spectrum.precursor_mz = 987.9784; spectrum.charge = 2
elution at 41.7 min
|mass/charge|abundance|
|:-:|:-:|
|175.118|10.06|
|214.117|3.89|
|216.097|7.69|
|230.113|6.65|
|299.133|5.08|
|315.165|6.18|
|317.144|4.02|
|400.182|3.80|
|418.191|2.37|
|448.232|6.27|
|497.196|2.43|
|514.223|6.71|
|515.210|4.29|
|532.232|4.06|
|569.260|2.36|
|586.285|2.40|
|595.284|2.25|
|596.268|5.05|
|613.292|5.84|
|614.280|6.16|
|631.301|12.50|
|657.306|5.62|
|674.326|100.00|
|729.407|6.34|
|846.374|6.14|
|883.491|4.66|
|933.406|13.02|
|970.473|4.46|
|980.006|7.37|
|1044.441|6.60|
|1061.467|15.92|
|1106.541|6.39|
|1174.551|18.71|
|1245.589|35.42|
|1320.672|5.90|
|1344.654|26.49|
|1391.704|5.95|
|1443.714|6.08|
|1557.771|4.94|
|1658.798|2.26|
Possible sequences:
1) TSQTNVVALQSGDPEC[+57.0215]LR | 99%
PTMs: carbamidomethylation on C16 | Molecular formula: C80H135N25O31S | Monoisotopic mass: 1973.9477 Da | Precursor mass error: -2.7 ppm | Share of listed intensity explained: 86% | Protein: arginine--tRNA ligase (PHATRDRAFT_bd552, B7S469) | Species: Phaeodactylum tricornutum | Precursor neutral mass: 1973.942 Da | Residues the ladder does not order: T1-Q3, G12-D13, P14-E15, C16-L17
Explained peaks:
175.118: y1
214.117: NV internal
216.097: SQ internal
230.113: QT internal
299.133: b3-H2O
315.165: TNV internal
317.144: b3
400.182: b4-H2O
418.191: b4
448.232: y3
514.223: b5-H2O
515.210: b5-NH3
532.232: b5
613.292: b6-H2O
614.280: b6-NH3
631.301: b6
657.306: y5-NH3
674.326: y5
846.374: y7
933.406: y8
1044.441: y9-NH3
1061.467: y9
1174.551: y10
1245.589: y11
1344.654: y12
1443.714: y13
1557.771: y14
1658.798: y15

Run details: The origin of the sample is Phaeodactylum tricornutum. Experimental condition: material: cells. enzyme=trypsin. Mass spectrometer: Q Exactive Plus.